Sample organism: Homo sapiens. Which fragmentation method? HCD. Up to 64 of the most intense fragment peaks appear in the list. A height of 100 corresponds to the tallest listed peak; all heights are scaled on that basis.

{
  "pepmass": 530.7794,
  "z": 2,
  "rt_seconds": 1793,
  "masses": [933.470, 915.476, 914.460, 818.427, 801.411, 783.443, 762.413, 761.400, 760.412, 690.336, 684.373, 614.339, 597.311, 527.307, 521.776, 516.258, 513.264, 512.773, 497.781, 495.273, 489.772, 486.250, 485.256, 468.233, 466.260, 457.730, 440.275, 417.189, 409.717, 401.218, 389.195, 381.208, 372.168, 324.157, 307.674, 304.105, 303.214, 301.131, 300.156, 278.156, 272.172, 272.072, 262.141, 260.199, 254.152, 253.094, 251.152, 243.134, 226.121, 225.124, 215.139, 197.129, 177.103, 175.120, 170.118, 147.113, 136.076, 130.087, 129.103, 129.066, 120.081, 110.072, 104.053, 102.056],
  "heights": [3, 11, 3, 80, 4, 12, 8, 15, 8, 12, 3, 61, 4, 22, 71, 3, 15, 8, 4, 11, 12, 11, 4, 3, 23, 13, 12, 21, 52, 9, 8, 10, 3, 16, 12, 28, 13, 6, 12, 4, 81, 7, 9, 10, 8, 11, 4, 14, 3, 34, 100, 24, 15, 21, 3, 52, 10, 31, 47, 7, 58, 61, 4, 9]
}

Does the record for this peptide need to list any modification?
None.

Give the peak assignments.
147.113: y1 +K | 303.214: y2 +R | 440.275: y3 +H | 527.307: y4 +S | 614.339: y5 +S | 307.674: y5^2+ | 761.400: y6 +F | 381.208: y6^2+ | 818.427: y7 +G | 409.717: y7^2+ | 466.260: y8^2+ +L | 243.134: b2 +EL | 300.156: b3 +G | 914.460: b8 | 457.730: b8^2+ | 129.103: y1-18 | 130.087: y1-17 | 597.311: y5-17 | 801.411: y7-17 | 225.124: b2-18 | 102.056: a1 | 215.139: a2 | 521.776: parent-18^2+ | 468.233: internal SSHR | 110.072: Imm-H | 120.081: Imm-F

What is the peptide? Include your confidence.
ELGFSSHRK
Posterior probability: 0.99

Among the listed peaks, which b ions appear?
b2, b3 and b8.